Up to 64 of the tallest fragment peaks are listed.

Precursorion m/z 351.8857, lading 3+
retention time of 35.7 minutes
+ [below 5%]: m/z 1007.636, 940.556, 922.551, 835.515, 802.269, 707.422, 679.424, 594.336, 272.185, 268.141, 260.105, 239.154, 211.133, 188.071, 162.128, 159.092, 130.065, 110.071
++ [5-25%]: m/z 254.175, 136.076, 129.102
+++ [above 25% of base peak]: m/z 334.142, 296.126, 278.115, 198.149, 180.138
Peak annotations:
  268.141 b2
  594.336 b5
  707.422 b6
  835.515 b7
  922.551 b8
  679.424 a6
Assignment: [-17.0265]-QRPTKLKSL, probability 90%
Modifications: cyclisation to pyroglutamate on the N-terminus
Taxon: Homo sapiens

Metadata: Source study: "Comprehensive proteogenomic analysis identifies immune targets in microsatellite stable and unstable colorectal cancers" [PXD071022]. The sample is from Homo sapiens. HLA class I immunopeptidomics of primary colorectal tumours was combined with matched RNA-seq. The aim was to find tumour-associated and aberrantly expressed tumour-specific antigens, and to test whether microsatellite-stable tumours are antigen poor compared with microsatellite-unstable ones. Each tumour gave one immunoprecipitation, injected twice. Conditions of this sample: material: primary tumor tissue (colon); clinical group: colorectal adenocarcinoma; extract: HLA class I peptides (W6/32 immunoprecipitation). Proteolytic digestion was not part of the sample preparation. The instrument was Orbitrap Ascend.